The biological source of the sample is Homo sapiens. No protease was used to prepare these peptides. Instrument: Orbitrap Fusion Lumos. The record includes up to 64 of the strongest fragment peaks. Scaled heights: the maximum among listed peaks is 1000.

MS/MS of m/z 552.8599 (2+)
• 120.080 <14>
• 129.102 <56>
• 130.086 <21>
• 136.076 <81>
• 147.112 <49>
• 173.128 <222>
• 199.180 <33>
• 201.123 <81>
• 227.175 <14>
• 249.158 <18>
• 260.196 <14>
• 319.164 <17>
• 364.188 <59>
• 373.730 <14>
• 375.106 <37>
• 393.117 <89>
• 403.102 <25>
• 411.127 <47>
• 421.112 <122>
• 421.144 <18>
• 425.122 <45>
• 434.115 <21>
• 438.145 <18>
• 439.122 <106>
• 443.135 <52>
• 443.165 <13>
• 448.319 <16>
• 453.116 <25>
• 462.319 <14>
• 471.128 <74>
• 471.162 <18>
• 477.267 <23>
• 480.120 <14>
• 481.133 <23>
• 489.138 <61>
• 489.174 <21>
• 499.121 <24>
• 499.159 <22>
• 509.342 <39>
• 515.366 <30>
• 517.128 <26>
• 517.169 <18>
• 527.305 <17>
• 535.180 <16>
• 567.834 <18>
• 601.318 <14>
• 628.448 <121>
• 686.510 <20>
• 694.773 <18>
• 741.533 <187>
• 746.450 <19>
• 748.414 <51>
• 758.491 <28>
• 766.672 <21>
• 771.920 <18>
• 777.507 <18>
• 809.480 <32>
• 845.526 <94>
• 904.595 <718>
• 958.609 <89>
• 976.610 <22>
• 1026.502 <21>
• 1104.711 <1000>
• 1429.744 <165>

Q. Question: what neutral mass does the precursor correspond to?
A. 1103.705 Da, calculated as (m/z − 1.00728) × 2.

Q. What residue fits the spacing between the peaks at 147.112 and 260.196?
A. Observed 113.084, residue mass 113.084, matched to leucine or isoleucine (L/I).

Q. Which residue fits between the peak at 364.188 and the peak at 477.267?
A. The match is leucine or isoleucine (L/I): gap 113.079, residue mass 113.084.

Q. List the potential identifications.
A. SLYLLRVLK
Probability correct: 0.99

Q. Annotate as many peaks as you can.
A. 129.102 y1-H2O | 130.086 y1-NH3 | 136.076 imm(Y) | 147.112 y1 | 173.128 a2 | 199.180 int. LL-CO | 201.123 b2 | 227.175 int. LL | 260.196 y2 | 364.188 b3 | 373.730 b6^2+ | 477.267 b4 | 509.342 y8^2+ | 515.366 y4 | 628.448 y5 | 741.533 y6 | 746.450 b6 | 845.526 b7 | 904.595 y7 | 958.609 b8 | 1104.711 p

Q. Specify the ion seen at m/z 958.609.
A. The peak at m/z 958.609 is the ion b8, which here means the first 8 residues (SLYLLRVL), charge 1+.

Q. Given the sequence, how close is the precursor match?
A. The calculated m/z is 552.8606, so the error is -1.3 ppm.

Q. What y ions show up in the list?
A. y1, y2, y4, y5, y6, y7 and y8.